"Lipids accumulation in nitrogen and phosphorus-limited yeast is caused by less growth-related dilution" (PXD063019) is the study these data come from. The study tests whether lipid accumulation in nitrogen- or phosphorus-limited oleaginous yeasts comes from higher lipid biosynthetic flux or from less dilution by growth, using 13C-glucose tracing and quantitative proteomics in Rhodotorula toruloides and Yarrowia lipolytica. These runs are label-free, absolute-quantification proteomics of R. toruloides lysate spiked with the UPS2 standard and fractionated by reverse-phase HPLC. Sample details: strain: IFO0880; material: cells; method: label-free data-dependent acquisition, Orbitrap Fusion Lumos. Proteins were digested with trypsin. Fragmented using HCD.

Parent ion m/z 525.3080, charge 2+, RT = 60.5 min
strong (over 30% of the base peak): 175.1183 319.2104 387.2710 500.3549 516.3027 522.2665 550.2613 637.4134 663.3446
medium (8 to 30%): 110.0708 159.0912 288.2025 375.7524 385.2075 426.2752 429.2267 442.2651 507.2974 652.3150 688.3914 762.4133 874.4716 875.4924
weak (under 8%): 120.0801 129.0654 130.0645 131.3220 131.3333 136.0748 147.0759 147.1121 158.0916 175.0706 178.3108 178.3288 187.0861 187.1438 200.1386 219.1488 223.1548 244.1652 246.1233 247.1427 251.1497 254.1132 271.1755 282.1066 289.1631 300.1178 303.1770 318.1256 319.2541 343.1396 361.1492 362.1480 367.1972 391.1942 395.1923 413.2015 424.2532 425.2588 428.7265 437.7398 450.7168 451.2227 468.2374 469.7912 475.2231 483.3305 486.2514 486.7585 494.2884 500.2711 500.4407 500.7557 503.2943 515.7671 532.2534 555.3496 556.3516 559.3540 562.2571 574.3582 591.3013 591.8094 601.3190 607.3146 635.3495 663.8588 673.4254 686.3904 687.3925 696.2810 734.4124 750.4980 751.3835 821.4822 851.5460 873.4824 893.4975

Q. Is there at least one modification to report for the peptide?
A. None.

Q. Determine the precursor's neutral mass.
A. Using (m/z − 1.00728) × 2, the mass is 1048.601 Da.

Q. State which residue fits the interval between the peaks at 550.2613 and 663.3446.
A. The observed gap, 113.0833, agrees with the residue mass of leucine or isoleucine (L/I), 113.0841.

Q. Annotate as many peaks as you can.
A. y_1+ +R 175.1183; y_2+ +I 288.2025; y_3+ +V 387.2710; y_4+ +L 500.3549; b_5+ 550.2613; b_6+ +L 663.3446; b_7+ +V 762.4133; b_8+ +I 875.4924; y_1-NH3+ 158.0916; y_2-NH3+ 271.1755; y_4-NH3+ 483.3305; b_5-H2O+ 532.2534; a_5+ 522.2665; a_6+ 635.3495; precursor-H2O++ 516.3027; SPD-H2O internal 282.1066; SPD internal 300.1178; SPDL internal 413.2015; immonium H 110.0708

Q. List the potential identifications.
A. HSPDLLVIR - 85%; else anything else - 15%
Apparently also in the isolation window: SSWMIPTPK/2 at m/z 523.77, with y_1+ 147.1121; b_2+ 175.0706; y_2+ 244.1652; b_3+ 361.1492; y_4+ 442.2651; y_5+ 555.3496; y_6+ 686.3904